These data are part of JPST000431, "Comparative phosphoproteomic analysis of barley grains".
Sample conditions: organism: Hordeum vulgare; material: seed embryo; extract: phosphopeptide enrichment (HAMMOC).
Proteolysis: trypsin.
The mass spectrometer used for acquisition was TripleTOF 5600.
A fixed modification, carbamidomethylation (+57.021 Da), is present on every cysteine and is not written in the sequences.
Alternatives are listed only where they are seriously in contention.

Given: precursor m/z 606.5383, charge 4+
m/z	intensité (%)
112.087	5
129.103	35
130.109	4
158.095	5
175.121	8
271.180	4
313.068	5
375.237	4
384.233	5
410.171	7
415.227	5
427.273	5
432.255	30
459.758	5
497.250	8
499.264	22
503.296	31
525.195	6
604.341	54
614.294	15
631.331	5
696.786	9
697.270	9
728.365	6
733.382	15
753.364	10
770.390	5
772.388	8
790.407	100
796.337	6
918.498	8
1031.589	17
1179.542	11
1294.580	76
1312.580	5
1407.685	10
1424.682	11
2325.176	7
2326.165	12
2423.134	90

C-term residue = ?
Arginine, symbol R.

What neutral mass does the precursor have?
The expression (m/z − 1.00728) × 4 evaluates to 2422.124 Da.

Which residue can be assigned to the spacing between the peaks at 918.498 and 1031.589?
The gap comes to 113.091. The residue that fits is leucine or isoleucine (L/I), residue mass 113.084.

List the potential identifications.
LGGRDDRPGS[Phospho]ADDLKGETAGSLR
Confidence: near certain, 99%

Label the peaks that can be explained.
y1: 175.121
y3: 375.237
y4: 432.255
y5: 503.296
y6: 604.341
y7: 733.382
y8: 790.407
y9: 918.498
y9++: 459.758
y10: 1031.589
y12++: 631.331
b4: 384.233
b5: 499.264
b6: 614.294
b7: 770.390
b13++: 696.786
y1-NH3: 158.095
y2-NH3: 271.180
y4-NH3: 415.227
y8-H2O: 772.388
b7-NH3: 753.364
b10-H3PO4++: 497.250
b12-H3PO4: 1179.542
b13-H3PO4: 1294.580
b14-H3PO4: 1407.685
precursor: 2423.134
imm R-NH3: 112.087